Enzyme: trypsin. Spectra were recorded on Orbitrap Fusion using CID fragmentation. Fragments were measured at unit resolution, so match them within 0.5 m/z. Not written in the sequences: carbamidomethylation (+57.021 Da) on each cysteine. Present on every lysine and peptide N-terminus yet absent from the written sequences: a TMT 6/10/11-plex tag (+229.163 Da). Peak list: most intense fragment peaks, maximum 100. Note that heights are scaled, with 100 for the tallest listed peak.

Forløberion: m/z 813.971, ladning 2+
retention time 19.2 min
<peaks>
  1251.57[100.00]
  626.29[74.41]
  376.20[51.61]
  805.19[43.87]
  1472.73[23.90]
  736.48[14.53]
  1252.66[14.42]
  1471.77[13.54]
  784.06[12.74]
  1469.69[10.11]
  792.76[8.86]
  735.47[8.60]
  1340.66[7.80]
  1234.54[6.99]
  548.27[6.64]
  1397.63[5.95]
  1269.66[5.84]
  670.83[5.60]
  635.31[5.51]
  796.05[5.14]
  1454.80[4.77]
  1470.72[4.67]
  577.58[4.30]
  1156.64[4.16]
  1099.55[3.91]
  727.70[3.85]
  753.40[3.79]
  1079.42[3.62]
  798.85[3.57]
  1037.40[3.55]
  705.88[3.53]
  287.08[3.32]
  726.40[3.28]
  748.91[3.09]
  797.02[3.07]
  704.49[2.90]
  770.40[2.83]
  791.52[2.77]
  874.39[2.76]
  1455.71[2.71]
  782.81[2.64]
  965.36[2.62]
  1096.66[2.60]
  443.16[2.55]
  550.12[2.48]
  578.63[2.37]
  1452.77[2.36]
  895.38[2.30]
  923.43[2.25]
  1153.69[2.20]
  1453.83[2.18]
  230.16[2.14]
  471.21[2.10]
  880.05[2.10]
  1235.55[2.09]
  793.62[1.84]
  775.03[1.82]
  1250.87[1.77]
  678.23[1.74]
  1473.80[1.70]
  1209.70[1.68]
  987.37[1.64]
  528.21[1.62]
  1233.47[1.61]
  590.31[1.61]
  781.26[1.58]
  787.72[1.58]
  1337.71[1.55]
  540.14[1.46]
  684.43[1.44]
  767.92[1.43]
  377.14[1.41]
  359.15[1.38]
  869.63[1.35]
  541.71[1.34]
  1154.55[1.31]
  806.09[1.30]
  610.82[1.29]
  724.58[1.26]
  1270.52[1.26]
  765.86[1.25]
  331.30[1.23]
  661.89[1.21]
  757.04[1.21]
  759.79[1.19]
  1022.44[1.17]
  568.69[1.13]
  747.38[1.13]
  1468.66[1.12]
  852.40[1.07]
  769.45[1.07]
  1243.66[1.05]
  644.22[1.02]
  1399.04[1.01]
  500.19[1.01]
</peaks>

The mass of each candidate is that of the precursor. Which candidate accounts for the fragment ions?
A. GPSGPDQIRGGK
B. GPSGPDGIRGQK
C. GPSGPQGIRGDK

The answer is C, GPSGPQGIRGDK. Ion types: b and y; matched: 14 for A, 14 for B and 21 for C.

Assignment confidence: 99%
Annotated peaks: 287.08 (b1), 376.20 (y1), 377.14 (y1+i), 443.16 (a3), 471.21 (b3), 548.27 (y3), 626.29 (b11^2), 670.83 (y11^2), 704.49 (y4), 735.47 (b6-H2O), 753.40 (b6), 805.19 (precursor-H2O^2), 874.39 (y6), 923.43 (b8), 1079.42 (b9), 1099.55 (y8), 1156.64 (y9), 1234.54 (b11-NH3), 1235.55 (b11-NH3+i), 1251.57 (b11), 1252.66 (b11+i), 1340.66 (y11)